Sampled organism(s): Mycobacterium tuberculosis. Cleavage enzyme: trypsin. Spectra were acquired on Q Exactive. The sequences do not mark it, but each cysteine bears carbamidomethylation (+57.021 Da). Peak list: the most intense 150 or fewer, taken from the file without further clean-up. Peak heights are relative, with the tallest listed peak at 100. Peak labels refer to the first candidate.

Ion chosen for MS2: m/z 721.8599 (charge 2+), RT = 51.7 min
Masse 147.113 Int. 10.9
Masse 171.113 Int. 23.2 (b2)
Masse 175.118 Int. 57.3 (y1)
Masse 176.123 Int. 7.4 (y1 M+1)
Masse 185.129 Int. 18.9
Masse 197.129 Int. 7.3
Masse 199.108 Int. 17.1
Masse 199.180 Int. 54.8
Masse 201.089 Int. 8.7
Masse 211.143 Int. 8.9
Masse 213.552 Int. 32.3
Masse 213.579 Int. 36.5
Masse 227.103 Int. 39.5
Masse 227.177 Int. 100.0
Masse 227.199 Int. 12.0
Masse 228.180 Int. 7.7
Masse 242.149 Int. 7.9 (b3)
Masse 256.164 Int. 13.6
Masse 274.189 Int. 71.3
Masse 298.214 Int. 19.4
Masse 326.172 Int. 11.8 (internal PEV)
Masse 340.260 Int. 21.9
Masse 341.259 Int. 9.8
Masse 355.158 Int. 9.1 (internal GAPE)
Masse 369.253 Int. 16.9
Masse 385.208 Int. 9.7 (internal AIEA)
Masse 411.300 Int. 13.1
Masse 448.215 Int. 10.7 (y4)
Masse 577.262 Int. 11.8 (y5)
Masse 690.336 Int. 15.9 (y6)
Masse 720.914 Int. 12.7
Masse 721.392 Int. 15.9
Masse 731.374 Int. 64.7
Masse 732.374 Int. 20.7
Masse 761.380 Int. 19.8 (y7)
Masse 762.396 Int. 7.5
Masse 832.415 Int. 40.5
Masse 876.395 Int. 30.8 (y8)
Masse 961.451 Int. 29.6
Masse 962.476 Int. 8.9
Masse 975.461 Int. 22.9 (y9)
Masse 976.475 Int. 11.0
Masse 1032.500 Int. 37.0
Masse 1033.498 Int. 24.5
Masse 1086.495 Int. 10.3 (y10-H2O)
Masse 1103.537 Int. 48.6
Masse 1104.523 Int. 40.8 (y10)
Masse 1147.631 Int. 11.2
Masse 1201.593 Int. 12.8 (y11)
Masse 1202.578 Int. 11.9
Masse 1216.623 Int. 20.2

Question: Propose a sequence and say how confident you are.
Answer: IGAPEVDAIEASDR
Confidence in the match: high
Likely also present: LLLAAETPTSGDVR (2+), giving b2 227.177, y2 274.189, b3 340.260, y8 832.415, y9 961.451, y10 1032.500, y11 1103.537, y12 1216.623